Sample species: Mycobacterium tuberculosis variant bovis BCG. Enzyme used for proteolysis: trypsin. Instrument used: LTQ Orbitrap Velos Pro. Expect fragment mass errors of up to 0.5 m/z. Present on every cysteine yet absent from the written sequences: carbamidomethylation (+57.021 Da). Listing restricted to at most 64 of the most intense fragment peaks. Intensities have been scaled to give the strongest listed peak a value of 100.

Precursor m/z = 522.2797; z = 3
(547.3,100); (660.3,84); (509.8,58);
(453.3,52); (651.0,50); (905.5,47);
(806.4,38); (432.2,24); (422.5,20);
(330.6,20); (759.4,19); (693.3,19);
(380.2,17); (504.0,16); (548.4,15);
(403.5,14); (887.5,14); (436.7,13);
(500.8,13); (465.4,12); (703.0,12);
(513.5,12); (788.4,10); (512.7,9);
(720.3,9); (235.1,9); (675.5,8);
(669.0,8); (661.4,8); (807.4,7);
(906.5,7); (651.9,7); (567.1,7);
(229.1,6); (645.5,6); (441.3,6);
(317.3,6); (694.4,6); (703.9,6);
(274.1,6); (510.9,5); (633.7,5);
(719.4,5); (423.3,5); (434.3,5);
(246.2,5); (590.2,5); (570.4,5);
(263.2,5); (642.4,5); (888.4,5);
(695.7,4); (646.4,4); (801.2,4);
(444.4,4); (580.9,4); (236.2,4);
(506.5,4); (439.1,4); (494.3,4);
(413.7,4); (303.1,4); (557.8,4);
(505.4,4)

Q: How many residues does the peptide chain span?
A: 14 residues long.

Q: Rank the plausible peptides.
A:
- LDSITYLVLDDAAR (confidence 0.99)

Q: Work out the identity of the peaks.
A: 547.3: y5 | 660.3: y6 | 509.8: b9(2+) | 453.3: b8(2+) | 905.5: b8 | 806.4: b7 | 432.2: y4 | 330.6: y6(2+) | 759.4: y7 | 693.3: b6 | 380.2: y7(2+) | 548.4: y5+i | 887.5: b8-H2O | 436.7: y8(2+) | 500.8: b9-H2O(2+) | 788.4: b7-H2O | 669.0: y12(2+) | 661.4: y6+i | 807.4: b7+i | 906.5: b8+i | 229.1: b2 | 317.3: y3 | 694.4: b6+i | 274.1: y5(2+) | 246.2: y2 | 642.4: y6-H2O | 888.4: b8-H2O+i

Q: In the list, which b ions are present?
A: b2, b6, b7, b8 and b9.